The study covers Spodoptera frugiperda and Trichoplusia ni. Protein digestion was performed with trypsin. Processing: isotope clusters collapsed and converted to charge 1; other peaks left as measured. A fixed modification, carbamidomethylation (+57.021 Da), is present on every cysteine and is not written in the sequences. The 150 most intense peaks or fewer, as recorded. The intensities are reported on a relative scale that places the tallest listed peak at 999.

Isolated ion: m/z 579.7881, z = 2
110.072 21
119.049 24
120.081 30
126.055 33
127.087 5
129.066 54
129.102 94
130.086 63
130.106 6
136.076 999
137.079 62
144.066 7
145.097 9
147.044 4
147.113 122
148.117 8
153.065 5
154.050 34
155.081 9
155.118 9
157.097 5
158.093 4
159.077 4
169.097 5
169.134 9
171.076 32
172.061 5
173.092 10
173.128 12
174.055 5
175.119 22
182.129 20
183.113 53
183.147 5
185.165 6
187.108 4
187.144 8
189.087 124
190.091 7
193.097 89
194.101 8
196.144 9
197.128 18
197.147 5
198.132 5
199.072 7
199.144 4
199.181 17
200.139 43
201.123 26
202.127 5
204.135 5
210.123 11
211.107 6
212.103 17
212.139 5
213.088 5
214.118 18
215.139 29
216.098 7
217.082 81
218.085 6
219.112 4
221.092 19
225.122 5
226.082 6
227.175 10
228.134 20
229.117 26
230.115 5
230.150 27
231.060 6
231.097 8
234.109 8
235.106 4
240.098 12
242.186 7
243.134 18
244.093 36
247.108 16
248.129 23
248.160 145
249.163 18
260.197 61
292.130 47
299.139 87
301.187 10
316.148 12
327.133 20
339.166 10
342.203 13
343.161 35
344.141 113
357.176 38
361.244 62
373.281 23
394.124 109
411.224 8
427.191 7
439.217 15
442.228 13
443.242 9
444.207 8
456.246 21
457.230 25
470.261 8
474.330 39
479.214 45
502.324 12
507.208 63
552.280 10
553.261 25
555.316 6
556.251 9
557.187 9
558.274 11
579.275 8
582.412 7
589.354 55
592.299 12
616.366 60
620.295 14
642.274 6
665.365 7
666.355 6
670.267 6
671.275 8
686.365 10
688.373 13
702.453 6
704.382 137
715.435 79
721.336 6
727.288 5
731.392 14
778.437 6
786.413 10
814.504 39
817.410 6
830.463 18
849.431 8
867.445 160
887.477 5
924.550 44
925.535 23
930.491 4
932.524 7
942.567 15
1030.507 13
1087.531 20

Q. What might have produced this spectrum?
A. AGYYDDLITK
Confidence: 99%

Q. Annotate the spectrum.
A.
  129.066 b2
  129.102 y1-H2O
  130.086 y1-NH3
  130.106 y1-H2O iso1
  136.076 Y immonium
  137.079 Y immonium iso1
  147.113 y1
  148.117 y1 iso1
  187.144 int IT-CO
  193.097 int GY-CO
  194.101 int GY-CO iso1
  197.128 int IT-H2O
  198.132 int IT-H2O iso1
  199.181 int LI-CO
  201.123 int DL-CO
  202.127 int DL-CO iso1
  215.139 int IT
  221.092 int GY
  227.175 int LI
  229.117 int DL
  230.150 y2-H2O
  231.060 int DD
  248.160 y2
  249.163 y2 iso1
  292.130 b3
  299.139 int YY-CO
  327.133 int YY
  342.203 int DLI
  361.244 y3
  394.124 int YDD
  457.230 int DDLI
  474.330 y4
  507.208 int YDDL
  557.187 int YYDD
  589.354 y5
  686.365 y6-H2O
  704.382 y6
  849.431 y7-H2O
  867.445 y7
  1030.507 y8
  1087.531 y9

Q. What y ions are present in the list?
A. y1, y2, y3, y4, y5, y6, y7, y8 and y9.

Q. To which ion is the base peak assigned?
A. m/z 136.076 is identified as Y immonium, representing the immonium ion of tyrosine.

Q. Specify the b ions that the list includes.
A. b2 and b3.

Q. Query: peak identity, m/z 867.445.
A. It is y7 at m/z 867.445: the last 7 residues (YDDLITK), charge 1+.